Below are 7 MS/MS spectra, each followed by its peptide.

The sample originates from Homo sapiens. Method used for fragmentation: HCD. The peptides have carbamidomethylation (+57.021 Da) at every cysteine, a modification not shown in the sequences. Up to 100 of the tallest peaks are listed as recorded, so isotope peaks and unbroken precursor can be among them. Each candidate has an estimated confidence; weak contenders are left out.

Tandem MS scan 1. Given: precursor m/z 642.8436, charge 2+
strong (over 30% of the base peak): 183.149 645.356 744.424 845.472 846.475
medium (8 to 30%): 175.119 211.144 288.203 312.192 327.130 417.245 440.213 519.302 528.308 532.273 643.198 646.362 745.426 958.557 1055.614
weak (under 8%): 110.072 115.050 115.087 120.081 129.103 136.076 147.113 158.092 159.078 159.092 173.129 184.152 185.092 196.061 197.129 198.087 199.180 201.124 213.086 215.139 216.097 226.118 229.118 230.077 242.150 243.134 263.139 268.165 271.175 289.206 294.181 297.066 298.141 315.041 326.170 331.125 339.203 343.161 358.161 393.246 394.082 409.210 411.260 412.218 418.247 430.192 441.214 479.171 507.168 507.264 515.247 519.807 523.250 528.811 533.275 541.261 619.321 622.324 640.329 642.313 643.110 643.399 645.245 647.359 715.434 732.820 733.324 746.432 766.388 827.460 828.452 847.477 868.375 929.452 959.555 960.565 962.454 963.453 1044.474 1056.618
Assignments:
175.119	y1
288.203	y2
417.245	y3
532.273	y4
645.356	y5
744.424	y6
845.472	y7
958.557	y8
1055.614	y9
528.308	y9++
115.050	b2
230.077	b3
327.130	b4
440.213	b5
541.261	b6
640.329	b7
158.092	y1-NH3
271.175	y2-NH3
515.247	y4-NH3
827.460	y7-H2O
828.452	y7-NH3
519.302	y9-H2O++
523.250	b6-H2O
622.324	b7-H2O
412.218	a5
173.129	TV-CO internal
183.149	PI-CO internal
185.092	DP-CO internal
197.129	IT-H2O internal
201.124	TV internal
211.144	PI internal
213.086	DP internal
215.139	IT internal
229.118	ID internal
243.134	EI internal
294.181	PIT-H2O internal
312.192	PIT internal
326.170	DPI internal
358.161	IDE internal
411.260	PITV internal
184.152	PI-CO internal isotope
289.206	y2 isotope
418.247	y3 isotope
441.214	b5 isotope
519.807	y9-H2O++ isotope
528.811	y9++ isotope
533.275	y4 isotope
646.362	y5 isotope
647.359	y5 2nd isotope
745.426	y6 isotope
746.432	y6 2nd isotope
846.475	y7 isotope
847.477	y7 2nd isotope
959.555	y8 isotope
960.565	y8 2nd isotope
1056.618	y9 isotope
Possible peptides:
1) GGDPITVIDEIR, very high

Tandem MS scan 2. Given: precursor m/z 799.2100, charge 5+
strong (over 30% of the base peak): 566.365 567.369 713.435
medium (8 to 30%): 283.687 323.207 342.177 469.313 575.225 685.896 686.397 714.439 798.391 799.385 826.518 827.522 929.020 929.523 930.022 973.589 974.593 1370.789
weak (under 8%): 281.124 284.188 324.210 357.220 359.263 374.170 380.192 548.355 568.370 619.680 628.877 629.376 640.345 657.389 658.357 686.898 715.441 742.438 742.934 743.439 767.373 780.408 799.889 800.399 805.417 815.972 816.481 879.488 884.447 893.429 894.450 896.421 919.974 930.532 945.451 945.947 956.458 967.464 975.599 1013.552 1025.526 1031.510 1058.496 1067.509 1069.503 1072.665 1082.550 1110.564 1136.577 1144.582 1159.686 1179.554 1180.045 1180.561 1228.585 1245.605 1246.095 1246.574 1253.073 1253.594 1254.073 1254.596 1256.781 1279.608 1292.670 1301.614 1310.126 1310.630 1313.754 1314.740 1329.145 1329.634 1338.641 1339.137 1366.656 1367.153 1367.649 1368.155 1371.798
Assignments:
469.313	y4
566.365	y5
283.687	y5++
713.435	y6
357.220	y6++
826.518	y7
973.589	y8
1072.665	y9
1159.686	y10
628.877	y11++
1313.754	y12
657.389	y12++
742.438	y14++
945.451	b15++
1246.574	b21-NH3++
323.207	PPK internal
284.188	y5++ isotope
324.210	PPK internal isotope
567.369	y5 isotope
568.370	y5 2nd isotope
629.376	y11++ isotope
714.439	y6 isotope
715.441	y6 2nd isotope
742.934	y14++ isotope
743.439	y14++ 2nd isotope
827.522	y7 isotope
945.947	b15++ isotope
974.593	y8 isotope
975.599	y8 2nd isotope
Possible peptides:
1) KVDKTVERKCCVECPPCPAPPVAGPSVFLFPPKPK, high

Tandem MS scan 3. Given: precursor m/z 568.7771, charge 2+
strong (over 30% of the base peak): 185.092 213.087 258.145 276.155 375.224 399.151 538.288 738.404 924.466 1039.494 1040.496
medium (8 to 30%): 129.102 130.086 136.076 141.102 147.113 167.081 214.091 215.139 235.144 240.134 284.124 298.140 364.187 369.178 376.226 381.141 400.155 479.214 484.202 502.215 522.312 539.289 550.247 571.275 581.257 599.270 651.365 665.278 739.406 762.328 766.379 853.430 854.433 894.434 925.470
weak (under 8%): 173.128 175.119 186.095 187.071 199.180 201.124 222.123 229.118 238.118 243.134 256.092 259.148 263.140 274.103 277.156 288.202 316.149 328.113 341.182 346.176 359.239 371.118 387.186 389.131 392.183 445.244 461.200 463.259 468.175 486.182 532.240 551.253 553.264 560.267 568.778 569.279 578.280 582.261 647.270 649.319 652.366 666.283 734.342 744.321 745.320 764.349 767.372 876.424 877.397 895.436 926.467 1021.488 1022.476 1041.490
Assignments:
147.113	y1
276.155	y2
375.224	y3
538.288	y4
651.365	y5
738.404	y6
853.430	y7
924.466	y8
1039.494	y9
213.087	b2
284.124	b3
399.151	b4
486.182	b5
599.270	b6
762.328	b7
129.102	y1-H2O
130.086	y1-NH3
258.145	y2-H2O
1021.488	y9-H2O
1022.476	y9-NH3
381.141	b4-H2O
468.175	b5-H2O
581.257	b6-H2O
744.321	b7-H2O
185.092	a2
571.275	a6
560.267	precursor-NH3++
568.778	precursor++
173.128	SL-CO internal
187.071	DA internal
201.124	SL internal
229.118	VE internal
235.144	YV-CO internal
256.092	ADS-H2O internal
263.140	YV internal
274.103	ADS internal
277.156	LY internal
298.140	DSL-H2O internal
316.149	DSL internal
346.176	SLY-H2O internal
364.187	SLY internal
387.186	ADSL internal
389.131	DADS internal
392.183	YVE internal
479.214	DSLY internal
136.076	immonium Y
186.095	a2 isotope
214.091	b2 isotope
259.148	y2-H2O isotope
376.226	y3 isotope
400.155	b4 isotope
539.289	y4 isotope
569.279	precursor++ isotope
582.261	b6-H2O isotope
652.366	y5 isotope
739.406	y6 isotope
745.320	b7-H2O isotope
854.433	y7 isotope
925.470	y8 isotope
926.467	y8 2nd isotope
1040.496	y9 isotope
1041.490	y9 2nd isotope
Possible peptides:
1) PDADSLYVEK, very high

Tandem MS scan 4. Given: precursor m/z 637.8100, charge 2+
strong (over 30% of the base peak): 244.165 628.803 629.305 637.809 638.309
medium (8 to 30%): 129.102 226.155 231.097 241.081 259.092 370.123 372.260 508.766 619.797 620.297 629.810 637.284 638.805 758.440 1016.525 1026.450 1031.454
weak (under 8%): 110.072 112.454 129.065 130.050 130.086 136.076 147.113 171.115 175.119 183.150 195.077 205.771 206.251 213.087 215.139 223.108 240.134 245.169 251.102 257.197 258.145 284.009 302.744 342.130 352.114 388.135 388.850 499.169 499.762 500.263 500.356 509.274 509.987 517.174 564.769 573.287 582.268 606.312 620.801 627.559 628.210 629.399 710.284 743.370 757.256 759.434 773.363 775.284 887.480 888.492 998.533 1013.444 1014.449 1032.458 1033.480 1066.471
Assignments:
147.113	y1
244.165	y2
372.260	y3
500.356	y4
629.399	y5
758.440	y6
887.480	y7
1016.525	y8
508.766	y8++
573.287	y9++
259.092	b2
388.135	b3
517.174	b4
1031.454	b8
129.102	y1-H2O
130.086	y1-NH3
226.155	y2-H2O
499.762	y8-H2O++
564.769	y9-NH3++
241.081	b2-H2O
370.123	b3-H2O
499.169	b4-H2O
628.210	b5-H2O
757.256	b6-H2O
1013.444	b8-H2O
231.097	a2
628.803	precursor-H2O++
637.809	precursor++
240.134	EK-H2O internal
257.197	KK internal
258.145	EK internal
245.169	y2 isotope
500.263	y8-H2O++ isotope
629.305	precursor-H2O++ isotope
629.810	precursor-H2O++ 2nd isotope
638.309	precursor++ isotope
1014.449	b8-H2O isotope
1032.458	b8 isotope
Possible peptides:
1) EEEEEEKKPK, very high

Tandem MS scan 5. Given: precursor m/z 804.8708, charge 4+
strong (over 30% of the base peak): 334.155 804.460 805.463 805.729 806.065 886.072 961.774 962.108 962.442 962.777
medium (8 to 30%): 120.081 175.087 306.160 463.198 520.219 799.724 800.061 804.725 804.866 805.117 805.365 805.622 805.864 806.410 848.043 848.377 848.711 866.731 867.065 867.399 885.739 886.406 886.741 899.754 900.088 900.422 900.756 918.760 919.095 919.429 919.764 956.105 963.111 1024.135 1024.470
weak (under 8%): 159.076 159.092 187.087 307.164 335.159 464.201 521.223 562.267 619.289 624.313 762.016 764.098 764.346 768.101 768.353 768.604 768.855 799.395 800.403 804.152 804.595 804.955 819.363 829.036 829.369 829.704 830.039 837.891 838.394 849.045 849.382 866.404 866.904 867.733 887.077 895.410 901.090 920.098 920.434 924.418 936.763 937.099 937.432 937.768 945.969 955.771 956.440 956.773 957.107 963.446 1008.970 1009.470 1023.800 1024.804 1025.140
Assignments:
1008.970	y18++
848.043	y23+++
885.739	y24+++
918.760	y25+++
961.774	y26+++
1023.800	y27+++
768.101	y27++++
334.155	b2
463.198	b3
562.267	b4
306.160	a2
804.866	precursor++++
159.076	TG internal
120.081	immonium F
159.092	immonium W
307.164	a2 isotope
335.159	b2 isotope
464.201	b3 isotope
768.353	y27++++ isotope
768.604	y27++++ 2nd isotope
768.855	y27++++ 3rd isotope
805.117	precursor++++ isotope
805.365	precursor++++ 2nd isotope
805.622	precursor++++ 3rd isotope
848.377	y23+++ isotope
848.711	y23+++ 2nd isotope
849.045	y23+++ 3rd isotope
886.072	y24+++ isotope
886.406	y24+++ 2nd isotope
886.741	y24+++ 3rd isotope
919.095	y25+++ isotope
919.429	y25+++ 2nd isotope
919.764	y25+++ 3rd isotope
962.108	y26+++ isotope
962.442	y26+++ 2nd isotope
962.777	y26+++ 3rd isotope
1009.470	y18++ isotope
1024.135	y27+++ isotope
1024.470	y27+++ 2nd isotope
1024.804	y27+++ 3rd isotope
Possible peptides:
1) FWEVISDEHGIDPTGTYHGDSDLQ(deam)LDRI, high

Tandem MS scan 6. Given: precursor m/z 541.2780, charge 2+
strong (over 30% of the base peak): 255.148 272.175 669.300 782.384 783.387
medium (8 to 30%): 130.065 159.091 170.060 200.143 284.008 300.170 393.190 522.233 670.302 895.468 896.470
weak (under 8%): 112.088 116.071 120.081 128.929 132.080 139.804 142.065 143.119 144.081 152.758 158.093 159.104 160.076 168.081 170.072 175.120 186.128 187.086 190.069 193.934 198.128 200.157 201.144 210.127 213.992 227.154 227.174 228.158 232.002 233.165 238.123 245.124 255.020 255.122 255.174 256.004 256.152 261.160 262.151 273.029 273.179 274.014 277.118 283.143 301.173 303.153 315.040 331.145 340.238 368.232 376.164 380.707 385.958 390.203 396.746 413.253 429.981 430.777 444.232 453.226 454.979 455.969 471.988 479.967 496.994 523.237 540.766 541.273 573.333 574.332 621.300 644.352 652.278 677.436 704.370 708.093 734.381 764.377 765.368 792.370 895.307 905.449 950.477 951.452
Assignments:
175.120	y1
262.151	y2
393.190	y3
522.233	y4
669.300	y5
782.384	y6
895.468	y7
300.170	b2
413.253	b3
158.093	y1-NH3
245.124	y2-NH3
376.164	y3-NH3
652.278	y5-NH3
764.377	y6-H2O
272.175	a2
541.273	precursor++
227.174	LL internal
233.165	LF-CO internal
261.160	LF internal
277.118	FE internal
390.203	LFE internal
112.088	immonium R-NH3
120.081	immonium F
159.091	immonium W
273.179	a2 isotope
301.173	b2 isotope
523.237	y4 isotope
670.302	y5 isotope
783.387	y6 isotope
896.470	y7 isotope
Possible peptides:
1) WLLFEMSR, very high

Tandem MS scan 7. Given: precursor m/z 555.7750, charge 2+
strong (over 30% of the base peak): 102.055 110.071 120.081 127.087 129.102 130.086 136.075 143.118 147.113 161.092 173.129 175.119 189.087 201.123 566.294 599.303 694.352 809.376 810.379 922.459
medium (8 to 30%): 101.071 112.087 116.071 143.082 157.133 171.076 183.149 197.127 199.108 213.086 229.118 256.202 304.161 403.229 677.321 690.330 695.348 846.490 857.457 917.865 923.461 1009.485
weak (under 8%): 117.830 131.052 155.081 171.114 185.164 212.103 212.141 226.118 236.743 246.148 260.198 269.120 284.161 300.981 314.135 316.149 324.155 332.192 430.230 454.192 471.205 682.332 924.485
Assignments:
175.119	y1
304.161	y2
403.229	y3
566.294	y4
694.352	y5
809.376	y6
922.459	y7
1009.485	y8
189.087	b2
677.321	y5-NH3
171.076	b2-H2O
284.161	b3-H2O
161.092	a2
316.149	SLD internal
101.071	immonium Q
102.055	immonium E
112.087	immonium R-NH3
136.075	immonium Y
810.379	y6 isotope
923.461	y7 isotope
Possible peptides:
1) TSLDQYVER, very high